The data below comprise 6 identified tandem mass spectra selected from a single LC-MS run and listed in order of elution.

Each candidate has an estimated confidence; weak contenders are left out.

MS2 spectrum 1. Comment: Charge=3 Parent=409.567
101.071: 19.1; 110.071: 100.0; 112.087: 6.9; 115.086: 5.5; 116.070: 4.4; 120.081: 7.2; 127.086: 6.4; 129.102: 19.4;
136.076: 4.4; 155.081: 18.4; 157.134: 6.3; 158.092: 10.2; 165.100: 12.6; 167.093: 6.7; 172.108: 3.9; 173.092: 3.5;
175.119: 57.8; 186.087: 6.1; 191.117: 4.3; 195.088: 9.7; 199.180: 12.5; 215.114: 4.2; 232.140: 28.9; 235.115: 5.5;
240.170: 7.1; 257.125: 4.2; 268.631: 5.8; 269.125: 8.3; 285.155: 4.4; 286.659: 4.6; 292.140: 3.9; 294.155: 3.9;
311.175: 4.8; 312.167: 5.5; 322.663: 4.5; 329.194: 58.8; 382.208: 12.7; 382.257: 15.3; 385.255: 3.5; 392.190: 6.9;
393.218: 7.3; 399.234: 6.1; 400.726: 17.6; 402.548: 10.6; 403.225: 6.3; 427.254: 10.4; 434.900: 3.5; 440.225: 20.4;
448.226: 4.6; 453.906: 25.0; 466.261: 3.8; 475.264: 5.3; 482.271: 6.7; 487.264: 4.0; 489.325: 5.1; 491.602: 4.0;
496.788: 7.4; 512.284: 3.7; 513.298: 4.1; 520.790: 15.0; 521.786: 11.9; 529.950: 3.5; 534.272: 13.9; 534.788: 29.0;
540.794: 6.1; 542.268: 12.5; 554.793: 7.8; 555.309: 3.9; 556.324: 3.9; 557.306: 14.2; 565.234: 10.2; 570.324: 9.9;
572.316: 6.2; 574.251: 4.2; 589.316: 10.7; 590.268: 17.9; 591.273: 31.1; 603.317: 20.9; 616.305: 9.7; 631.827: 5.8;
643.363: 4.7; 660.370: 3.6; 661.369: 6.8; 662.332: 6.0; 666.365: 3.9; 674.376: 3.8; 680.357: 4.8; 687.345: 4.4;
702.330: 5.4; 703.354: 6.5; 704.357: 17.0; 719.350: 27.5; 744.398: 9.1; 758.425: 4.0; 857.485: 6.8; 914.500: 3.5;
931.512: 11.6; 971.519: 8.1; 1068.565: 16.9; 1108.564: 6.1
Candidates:
1) LAGQLKEQSPR 90%
Peak identities: y1 175.119 | immonium Q 101.071 | y10(2+) 557.306 | y9(2+) 521.786 | y1-NH3 158.092 | y5 616.305 | y6 744.398 | immonium R-NH3 112.087 | y7 857.485 | a2 157.134 | y4 487.264 | b5-NH3 466.261

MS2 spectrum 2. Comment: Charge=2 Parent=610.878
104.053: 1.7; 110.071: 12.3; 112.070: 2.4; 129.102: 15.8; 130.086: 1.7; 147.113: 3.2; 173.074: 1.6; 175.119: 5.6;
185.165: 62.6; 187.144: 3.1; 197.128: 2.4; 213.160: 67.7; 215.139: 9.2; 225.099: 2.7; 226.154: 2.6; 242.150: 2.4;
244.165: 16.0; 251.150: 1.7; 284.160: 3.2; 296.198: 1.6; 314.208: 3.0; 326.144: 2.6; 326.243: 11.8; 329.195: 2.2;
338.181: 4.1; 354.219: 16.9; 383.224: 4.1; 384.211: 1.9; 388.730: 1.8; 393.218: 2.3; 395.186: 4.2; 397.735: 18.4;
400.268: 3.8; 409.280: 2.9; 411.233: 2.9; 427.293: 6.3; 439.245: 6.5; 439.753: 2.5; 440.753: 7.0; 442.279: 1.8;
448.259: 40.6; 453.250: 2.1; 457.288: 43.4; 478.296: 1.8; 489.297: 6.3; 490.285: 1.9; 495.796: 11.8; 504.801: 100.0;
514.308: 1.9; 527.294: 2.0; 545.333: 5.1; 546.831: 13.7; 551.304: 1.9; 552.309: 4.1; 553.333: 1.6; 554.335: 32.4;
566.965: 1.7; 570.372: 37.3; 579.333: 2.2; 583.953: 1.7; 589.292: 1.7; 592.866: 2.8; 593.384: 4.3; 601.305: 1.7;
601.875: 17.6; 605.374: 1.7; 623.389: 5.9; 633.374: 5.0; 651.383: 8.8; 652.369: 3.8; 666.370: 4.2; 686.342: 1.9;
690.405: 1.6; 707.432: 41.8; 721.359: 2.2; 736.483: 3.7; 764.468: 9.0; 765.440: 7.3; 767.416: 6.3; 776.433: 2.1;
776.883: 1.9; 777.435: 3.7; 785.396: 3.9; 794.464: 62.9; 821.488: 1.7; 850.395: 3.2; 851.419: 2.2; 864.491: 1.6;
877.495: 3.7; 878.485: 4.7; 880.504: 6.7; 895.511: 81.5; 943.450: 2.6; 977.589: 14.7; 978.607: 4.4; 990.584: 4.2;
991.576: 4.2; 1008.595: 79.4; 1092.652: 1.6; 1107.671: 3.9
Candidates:
1) LVLTSHLGRPK 99%
Peak identities: y9(2+) 504.801 | y8 895.511 | y9 1008.595 | b2 213.160 | y7 794.464 | a2 185.165 | y4 457.288 | y6 707.432 | y8(2+) 448.259 | y5 570.372 | y10(2+) 554.335 | y7(2+) 397.735 | parent-H2O(2+) 601.875 | y6(2+) 354.219 | y2 244.165 | y1-H2O 129.102 | b9 977.589 | immonium H 110.071 | b3 326.243 | y9-H2O(2+) 495.796 | LT internal 215.139 | b7 764.468 | b6 651.383 | b9(2+) 489.297 | b4 427.293 | a6 623.389 | y10-H2O(2+) 545.333 | b6-H2O 633.374 | y8-NH3 878.485 | y9-NH3 991.576 | y9-H2O 990.584 | SHL internal 338.181 | y10 1107.671 | y3 400.268 | y7-NH3 777.435 | y8-H2O 877.495 | y1 147.113 | LT-CO internal 187.144 | VLT internal 314.208 | b4-H2O 409.280 | SH internal 225.099 | TSH internal 326.144 | y2-H2O 226.154 | LT-H2O internal 197.128 | y7-H2O(2+) 388.730 | HL internal 251.150 | b8 821.488 | y1-NH3 130.086 | VLT-H2O internal 296.198 | y6-NH3 690.405

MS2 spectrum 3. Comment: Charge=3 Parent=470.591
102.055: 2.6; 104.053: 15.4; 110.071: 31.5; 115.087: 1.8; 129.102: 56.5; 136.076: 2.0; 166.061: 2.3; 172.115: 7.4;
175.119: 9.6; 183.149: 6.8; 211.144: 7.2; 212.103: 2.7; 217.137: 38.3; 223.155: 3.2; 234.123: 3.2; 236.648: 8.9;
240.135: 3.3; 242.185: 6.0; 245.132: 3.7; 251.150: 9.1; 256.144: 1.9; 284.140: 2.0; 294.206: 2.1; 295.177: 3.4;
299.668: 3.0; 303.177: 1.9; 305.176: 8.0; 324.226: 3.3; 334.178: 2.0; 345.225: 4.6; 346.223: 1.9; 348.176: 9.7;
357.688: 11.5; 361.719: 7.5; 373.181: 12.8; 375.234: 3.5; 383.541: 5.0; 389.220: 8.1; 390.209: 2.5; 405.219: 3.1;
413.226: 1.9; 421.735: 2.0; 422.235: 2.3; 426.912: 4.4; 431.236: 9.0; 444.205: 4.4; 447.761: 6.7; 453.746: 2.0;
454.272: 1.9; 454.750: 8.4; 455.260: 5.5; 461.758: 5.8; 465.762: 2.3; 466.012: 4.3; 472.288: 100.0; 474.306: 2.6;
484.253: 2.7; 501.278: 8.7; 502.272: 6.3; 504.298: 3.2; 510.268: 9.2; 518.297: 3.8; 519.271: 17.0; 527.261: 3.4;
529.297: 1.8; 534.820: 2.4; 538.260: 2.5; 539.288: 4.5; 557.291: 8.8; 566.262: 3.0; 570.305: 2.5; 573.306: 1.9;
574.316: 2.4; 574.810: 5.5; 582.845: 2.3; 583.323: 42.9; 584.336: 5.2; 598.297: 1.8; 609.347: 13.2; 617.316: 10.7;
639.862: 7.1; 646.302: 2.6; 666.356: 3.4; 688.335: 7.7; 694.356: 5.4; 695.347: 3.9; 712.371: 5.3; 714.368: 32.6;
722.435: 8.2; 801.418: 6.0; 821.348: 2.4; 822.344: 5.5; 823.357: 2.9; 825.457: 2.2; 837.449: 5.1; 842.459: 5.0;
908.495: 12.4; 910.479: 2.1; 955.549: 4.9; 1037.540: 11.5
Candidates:
1) MLKEADLHPSLR 99%
Peak identities: y4 472.288 | y10(2+) 583.323 | a2 217.137 | immonium H 110.071 | y9(2+) 519.271 | immonium M 104.053 | y5 609.347 | y8 908.495 | y9 1037.540 | y1 175.119 | y9-H2O(2+) 510.268 | LH internal 251.150 | y4(2+) 236.648 | y8(2+) 454.750 | y6 722.435 | y5(2+) 305.176 | b6 688.335 | y6(2+) 361.719 | y11(2+) 639.862 | b4 502.272 | b7 801.418 | LK internal 242.185 | y10-NH3(2+) 574.810 | y4-NH3 455.260 | y7 837.449 | y11(3+) 426.912 | KEAD internal 444.205 | b2 245.132 | y3 375.234 | LH-CO internal 223.155 | immonium E 102.055 | y10-H2O(2+) 574.316 | b5 573.306
Likely also present: RTDKPNPLLKPWQQR, 4+, precursor 470.02. Ions: y2 303.177 | b3 373.181 | y3 431.236 | b4 501.278 | y4 617.316 | b6 712.371 | y5 714.368 | y6 842.459 | y7 955.549

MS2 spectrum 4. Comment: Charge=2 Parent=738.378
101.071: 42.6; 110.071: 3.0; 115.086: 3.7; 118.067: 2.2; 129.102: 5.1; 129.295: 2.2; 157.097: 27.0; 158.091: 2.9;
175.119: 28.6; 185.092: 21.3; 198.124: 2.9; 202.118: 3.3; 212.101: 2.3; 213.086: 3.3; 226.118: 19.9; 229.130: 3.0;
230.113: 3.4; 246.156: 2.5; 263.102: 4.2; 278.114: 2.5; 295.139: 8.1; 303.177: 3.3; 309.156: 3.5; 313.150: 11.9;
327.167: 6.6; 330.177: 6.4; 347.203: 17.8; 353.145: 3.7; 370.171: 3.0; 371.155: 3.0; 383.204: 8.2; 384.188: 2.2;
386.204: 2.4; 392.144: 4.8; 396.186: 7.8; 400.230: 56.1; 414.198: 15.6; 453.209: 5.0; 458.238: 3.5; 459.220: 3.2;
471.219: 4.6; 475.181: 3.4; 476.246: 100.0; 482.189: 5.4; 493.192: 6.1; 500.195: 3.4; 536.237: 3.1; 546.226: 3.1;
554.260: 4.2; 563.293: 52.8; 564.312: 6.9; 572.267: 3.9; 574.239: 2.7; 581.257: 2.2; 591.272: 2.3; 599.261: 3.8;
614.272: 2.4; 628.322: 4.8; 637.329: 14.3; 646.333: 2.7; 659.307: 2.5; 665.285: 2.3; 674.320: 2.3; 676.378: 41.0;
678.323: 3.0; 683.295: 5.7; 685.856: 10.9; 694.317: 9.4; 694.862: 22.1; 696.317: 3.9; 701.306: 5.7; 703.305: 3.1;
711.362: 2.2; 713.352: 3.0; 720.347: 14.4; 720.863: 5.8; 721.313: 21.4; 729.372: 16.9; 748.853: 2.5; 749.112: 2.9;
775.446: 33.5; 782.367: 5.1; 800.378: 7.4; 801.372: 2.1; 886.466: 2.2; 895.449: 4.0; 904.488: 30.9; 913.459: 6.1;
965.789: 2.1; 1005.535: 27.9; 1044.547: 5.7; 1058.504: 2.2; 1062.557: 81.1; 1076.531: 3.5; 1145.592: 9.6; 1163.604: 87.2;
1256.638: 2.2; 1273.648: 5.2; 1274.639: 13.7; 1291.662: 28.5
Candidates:
1) SPQTGTEVIYPQR 99%
Peak identities: y10 1163.604 | y9 1062.557 | y3 400.230 | y4 563.293 | immonium Q 101.071 | y5 676.378 | y6 775.446 | y7 904.488 | y1 175.119 | y11 1291.662 | y8 1005.535 | a2 157.097 | y12(2+) 694.862 | b2 185.092 | PQ internal 226.118 | parent-H2O(2+) 729.372 | b4 414.198 | y11-H2O(2+) 637.329 | y11-NH3 1274.639 | b3 313.150 | y12-H2O(2+) 685.856 | y10-H2O 1145.592 | y3-NH3 383.204 | b3-H2O 295.139 | b4-H2O 396.186 | b8 800.378 | PQT internal 327.167 | b9 913.459 | b7-H2O 683.295 | b7 701.306 | y9-H2O 1044.547 | y11-H2O 1273.648 | b8-H2O 782.367 | b5-H2O 453.209 | b5 471.219 | b6-H2O 554.260 | b9-H2O 895.449 | b6 572.267 | PQT-H2O internal 309.156 | b10 1076.531 | QT internal 230.113 | QT-CO internal 202.118 | y2 303.177 | y1-NH3 158.091 | PQ-CO internal 198.124 | y11(2+) 646.333 | a4 386.204 | QT-H2O internal 212.101 | PQTG internal 384.188

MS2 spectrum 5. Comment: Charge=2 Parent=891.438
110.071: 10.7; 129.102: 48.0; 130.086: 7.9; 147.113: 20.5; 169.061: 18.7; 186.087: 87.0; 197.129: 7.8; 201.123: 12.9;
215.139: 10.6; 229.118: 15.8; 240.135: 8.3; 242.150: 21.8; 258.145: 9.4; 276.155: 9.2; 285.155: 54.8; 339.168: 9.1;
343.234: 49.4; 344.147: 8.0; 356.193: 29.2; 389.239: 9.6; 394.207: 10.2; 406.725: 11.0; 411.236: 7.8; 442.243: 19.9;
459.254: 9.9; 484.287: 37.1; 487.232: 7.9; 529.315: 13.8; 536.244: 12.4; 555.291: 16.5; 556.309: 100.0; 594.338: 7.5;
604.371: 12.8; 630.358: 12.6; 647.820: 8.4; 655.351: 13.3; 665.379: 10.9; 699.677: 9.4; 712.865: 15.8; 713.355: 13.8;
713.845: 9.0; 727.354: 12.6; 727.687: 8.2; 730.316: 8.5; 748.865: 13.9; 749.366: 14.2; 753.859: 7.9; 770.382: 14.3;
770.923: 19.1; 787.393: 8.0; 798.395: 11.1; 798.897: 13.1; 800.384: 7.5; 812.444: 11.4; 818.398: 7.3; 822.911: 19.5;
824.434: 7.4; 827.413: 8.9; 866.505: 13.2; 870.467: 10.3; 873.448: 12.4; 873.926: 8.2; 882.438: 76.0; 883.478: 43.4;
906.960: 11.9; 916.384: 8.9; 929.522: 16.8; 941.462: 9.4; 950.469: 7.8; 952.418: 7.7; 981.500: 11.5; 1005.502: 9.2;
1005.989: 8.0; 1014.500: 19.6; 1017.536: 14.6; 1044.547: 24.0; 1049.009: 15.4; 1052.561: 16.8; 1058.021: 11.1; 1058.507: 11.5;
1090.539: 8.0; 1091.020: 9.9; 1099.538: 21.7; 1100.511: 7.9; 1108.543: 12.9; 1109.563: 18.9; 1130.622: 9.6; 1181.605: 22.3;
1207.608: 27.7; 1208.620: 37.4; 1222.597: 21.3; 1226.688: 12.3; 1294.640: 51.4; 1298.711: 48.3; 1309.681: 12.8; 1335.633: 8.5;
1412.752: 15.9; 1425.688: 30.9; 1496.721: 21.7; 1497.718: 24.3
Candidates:
1) ELDDKEADYVSKLEK 90%
Peak identities: parent-H2O(2+) 882.438 | y1-H2O 129.102 | y10 1181.605 | y1 147.113 | y9 1052.561 | y12(2+) 712.865 | y13(2+) 770.382 | y11(2+) 655.351 | y7 866.505 | y11 1309.681 | y5 604.371 | a2 215.139 | y3 389.239 | y2-H2O 258.145 | y2 276.155 | b8 916.384 | b6 730.316 | y1-NH3 130.086 | b13(2+) 753.859 | b14(2+) 818.398
Likely also present: GQVAMSYDNGKTWPVK, 2+, precursor 890.94. Ions: b2 186.087 | b3 285.155 | y3 343.234 | b4 356.193 | b5 487.232 | y4 529.315 | y5 630.358 | y8 929.522 | y9 1044.547 | y10 1207.608 | y11 1294.640 | y12 1425.688 | y13 1496.721

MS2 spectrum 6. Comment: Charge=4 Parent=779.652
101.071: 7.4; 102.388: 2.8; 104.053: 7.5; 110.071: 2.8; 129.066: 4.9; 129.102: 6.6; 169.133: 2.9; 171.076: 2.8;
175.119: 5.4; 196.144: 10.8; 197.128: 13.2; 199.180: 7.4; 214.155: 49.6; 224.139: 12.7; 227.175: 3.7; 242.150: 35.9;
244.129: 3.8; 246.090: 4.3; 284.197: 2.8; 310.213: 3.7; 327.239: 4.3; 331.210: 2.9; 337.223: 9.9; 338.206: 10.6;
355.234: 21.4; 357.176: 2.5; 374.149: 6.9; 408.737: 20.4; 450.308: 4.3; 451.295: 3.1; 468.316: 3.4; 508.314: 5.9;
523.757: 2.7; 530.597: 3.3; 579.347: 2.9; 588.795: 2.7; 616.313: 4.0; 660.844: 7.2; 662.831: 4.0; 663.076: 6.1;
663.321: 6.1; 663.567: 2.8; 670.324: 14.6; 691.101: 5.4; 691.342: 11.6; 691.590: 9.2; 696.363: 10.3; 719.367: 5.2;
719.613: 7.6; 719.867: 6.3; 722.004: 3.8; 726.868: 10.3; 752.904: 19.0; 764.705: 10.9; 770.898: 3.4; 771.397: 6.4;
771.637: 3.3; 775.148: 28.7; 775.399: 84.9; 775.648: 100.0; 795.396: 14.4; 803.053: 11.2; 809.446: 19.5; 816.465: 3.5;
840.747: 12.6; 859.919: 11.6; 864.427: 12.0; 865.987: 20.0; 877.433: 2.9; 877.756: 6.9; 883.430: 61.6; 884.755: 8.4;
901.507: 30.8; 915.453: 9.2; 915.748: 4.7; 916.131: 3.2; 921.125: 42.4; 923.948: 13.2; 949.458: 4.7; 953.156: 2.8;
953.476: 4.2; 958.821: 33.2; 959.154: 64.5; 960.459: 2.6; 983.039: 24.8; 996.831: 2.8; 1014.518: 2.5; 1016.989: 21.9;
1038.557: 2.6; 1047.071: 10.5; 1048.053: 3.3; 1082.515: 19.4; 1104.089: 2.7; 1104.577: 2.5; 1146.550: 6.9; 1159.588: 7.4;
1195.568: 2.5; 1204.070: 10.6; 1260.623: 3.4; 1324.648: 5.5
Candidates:
1) QIILGAIDKMWQEHLYNMDSLREGVR 99%
Peak identities: parent-NH3(4+) 13C 775.648 | parent-NH3(4+) 775.399 | y24(3+) 13C 959.154 | y22(3+) 883.430 | a2 214.155 | y23(3+) 921.125 | b2 242.150 | y24(3+) 958.821 | parent-H2O(4+) 775.148 | y16(2+) 1016.989 | b3 355.234 | y7(2+) 408.737 | y17(2+) 1082.515 | y11(2+) 670.324 | y13(2+) 795.396 | y15(2+) 923.948 | b2-H2O 224.139 | y20(3+) 840.747 | y21(3+) 864.427 | y14(2+) 859.919 | y19(3+) 803.053 | y18(3+) 764.705 | b3-NH3 338.206 | y19(2+) 1204.070 | y12(2+) 726.868 | b3-H2O 337.223 | y24(4+) 13C 719.613 | immonium M 104.053 | II-CO internal 199.180 | a1 101.071 | y18(2+) 1146.550 | y24(4+) 13C2 719.867 | b5-NH3 508.314 | y22(2+) 1324.648 | y1 175.119 | y24(4+) 719.367 | GA internal 129.066 | NM internal 246.090 | b4-H2O 450.308 | a3 327.239 | y17(3+) 722.004 | DK internal 244.129 | II internal 227.175 | y7 816.465 | y20(2+) 1260.623 | b4 468.316 | y13(3+) 530.597 | b4-NH3 451.295 | y3 331.210 | b6-NH3 579.347 | immonium H 110.071 | ILG internal 284.197 | y10(2+) 588.795 | GAID internal 357.176 | y19-NH3(2+) 1195.568

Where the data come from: The biological source of the sample is Akkermansia muciniphila ATCC BAA-835. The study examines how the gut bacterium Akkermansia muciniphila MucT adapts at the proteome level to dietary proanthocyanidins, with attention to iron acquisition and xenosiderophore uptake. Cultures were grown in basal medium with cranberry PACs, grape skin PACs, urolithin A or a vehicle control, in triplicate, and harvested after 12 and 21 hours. Recorded for this sample: strain: MucT (ATCC BAA-835); material: cells; medium: basal medium; treatment: vehicle control; time: 21 h. The digest was prepared with trypsin. Acquisition: HCD on Orbitrap Exploris 480.